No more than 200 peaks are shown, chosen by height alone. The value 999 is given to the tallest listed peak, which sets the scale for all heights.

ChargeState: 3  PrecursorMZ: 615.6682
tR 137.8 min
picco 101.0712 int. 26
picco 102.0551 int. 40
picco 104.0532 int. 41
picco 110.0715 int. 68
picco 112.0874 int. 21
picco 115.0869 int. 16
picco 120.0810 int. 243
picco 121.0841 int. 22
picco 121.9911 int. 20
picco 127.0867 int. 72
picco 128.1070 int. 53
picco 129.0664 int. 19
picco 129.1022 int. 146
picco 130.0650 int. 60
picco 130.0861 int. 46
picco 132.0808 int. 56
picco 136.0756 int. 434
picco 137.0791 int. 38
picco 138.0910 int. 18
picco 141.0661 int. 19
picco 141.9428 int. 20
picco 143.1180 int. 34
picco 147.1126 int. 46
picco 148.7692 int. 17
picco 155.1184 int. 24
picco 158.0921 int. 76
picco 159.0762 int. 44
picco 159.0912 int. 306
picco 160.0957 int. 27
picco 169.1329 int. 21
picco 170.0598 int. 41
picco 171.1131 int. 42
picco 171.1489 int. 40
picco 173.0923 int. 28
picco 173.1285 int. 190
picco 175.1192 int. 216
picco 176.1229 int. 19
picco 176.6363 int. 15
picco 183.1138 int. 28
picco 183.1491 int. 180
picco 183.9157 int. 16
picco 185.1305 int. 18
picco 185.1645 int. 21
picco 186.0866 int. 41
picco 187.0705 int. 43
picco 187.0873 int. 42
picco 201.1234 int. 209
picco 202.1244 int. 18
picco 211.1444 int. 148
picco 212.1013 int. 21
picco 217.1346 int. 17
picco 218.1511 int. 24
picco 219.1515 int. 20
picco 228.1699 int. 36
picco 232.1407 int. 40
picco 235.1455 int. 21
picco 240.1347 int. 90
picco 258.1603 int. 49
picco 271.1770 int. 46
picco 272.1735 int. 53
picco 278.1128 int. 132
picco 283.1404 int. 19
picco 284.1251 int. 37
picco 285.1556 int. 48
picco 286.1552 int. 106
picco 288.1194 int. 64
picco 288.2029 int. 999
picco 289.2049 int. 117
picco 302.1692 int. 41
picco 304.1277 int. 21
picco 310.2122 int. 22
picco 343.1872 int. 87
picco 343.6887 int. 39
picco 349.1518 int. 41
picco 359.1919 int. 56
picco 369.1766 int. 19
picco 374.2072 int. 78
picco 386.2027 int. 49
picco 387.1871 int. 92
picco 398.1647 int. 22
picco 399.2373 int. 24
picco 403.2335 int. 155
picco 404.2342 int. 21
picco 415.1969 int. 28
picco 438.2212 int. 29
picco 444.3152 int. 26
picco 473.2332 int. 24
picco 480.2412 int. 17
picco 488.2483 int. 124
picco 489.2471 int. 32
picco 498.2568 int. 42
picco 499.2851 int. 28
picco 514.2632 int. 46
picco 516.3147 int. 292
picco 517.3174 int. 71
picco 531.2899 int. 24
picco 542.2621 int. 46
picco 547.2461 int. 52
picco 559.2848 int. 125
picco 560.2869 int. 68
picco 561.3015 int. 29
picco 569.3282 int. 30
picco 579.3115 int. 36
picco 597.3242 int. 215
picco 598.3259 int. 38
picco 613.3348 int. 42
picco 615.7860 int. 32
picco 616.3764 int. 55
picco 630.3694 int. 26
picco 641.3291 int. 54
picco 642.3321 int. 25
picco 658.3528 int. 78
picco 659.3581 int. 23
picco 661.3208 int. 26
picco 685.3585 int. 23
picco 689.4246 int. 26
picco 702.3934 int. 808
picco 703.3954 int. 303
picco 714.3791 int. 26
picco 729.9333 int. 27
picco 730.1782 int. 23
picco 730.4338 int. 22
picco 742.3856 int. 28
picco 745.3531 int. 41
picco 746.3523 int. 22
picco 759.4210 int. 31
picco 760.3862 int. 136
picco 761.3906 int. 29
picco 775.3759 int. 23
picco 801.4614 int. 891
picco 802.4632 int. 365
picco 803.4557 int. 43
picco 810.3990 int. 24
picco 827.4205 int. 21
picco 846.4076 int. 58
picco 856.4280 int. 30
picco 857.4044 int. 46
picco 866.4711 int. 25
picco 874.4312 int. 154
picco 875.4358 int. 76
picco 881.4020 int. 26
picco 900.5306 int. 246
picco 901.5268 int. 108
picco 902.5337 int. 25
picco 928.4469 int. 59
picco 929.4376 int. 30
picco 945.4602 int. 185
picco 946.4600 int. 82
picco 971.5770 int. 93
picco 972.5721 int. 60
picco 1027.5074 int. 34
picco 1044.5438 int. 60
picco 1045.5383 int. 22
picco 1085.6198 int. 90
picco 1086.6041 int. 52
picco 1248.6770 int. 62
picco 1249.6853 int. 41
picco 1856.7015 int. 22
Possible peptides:
1. VTGEPLYNAVVWLDLR	0.99
Mods: none
Chemical formula: C86H133N21O24
Mass error: -0.3 ppm
Intensity explained: 77%
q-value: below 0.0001
Source protein: Glycerol kinase (Gk, Q64516)
Position in protein: 103-118
Peak annotations: 102.0551 -> immonium E; 112.0874 -> immonium R-NH3; 136.0756 -> immonium Y; 137.0791 -> immonium Y iso1; 141.0661 -> int. TG-H2O; 143.1180 -> int. AV-CO; 158.0921 -> y1-NH3; 159.0762 -> int. TG; 159.0912 -> immonium W; 160.0957 -> immonium W iso1; 171.1131 -> int. AV; 173.1285 -> a2; 175.1192 -> y1; 176.1229 -> y1 iso1; 183.1138 -> b2-H2O; 183.1491 -> int. PL-CO; 186.0866 -> int. NA; 187.0705 -> int. GE; 201.1234 -> b2; 202.1244 -> b2 iso1; 211.1444 -> int. PL; 240.1347 -> b3-H2O; 258.1603 -> int. VW-CO; 271.1770 -> y2-NH3; 278.1128 -> int. YN; 284.1251 -> int. GEP; 285.1556 -> int. NAV; 286.1552 -> int. VW; 288.1194 -> int. TGE; 288.2029 -> y2; 289.2049 -> y2 iso1; 343.1872 -> y5-NH3++; 343.6887 -> y5-NH3++ iso1; 349.1518 -> int. YNA; 359.1919 -> a4; 369.1766 -> b4-H2O; 374.2072 -> int. PLY; 386.2027 -> y3-NH3; 387.1871 -> b4; 399.2373 -> int. VWL; 403.2335 -> y3; 404.2342 -> y3 iso1; 415.1969 -> int. WLD; 488.2483 -> int. PLYN; 489.2471 -> int. PLYN iso1; 499.2851 -> y4-NH3; 514.2632 -> int. VWLD; 516.3147 -> y4; 517.3174 -> y4 iso1; 559.2848 -> int. PLYNA; 560.2869 -> int. PLYNA iso1; 569.3282 -> a6; 579.3115 -> b6-H2O; 597.3242 -> b6; 598.3259 -> b6 iso1; 658.3528 -> int. PLYNAV; 659.3581 -> int. PLYNAV iso1; 702.3934 -> y5; 703.3954 -> y5 iso1; 760.3862 -> b7; 761.3906 -> b7 iso1; 801.4614 -> y6; 802.4632 -> y6 iso1; 856.4280 -> b8-H2O; 857.4044 -> b8-NH3; 874.4312 -> b8; 875.4358 -> b8 iso1; 900.5306 -> y7; 901.5268 -> y7 iso1; 902.5337 -> y7 iso2; 928.4469 -> b9-NH3; 945.4602 -> b9; 946.4600 -> b9 iso1; 1027.5074 -> b10-NH3; 1044.5438 -> b10; 1045.5383 -> b10 iso1; 1085.6198 -> y9; 1248.6770 -> y10; 1249.6853 -> y10 iso1

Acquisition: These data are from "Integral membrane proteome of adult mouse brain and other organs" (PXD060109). The sample was obtained from Mus musculus. Recorded for this sample: genotype: wild type; material: heart; extract: integral membrane fraction (carbonate-extracted); time: adult. Enzyme: trypsin.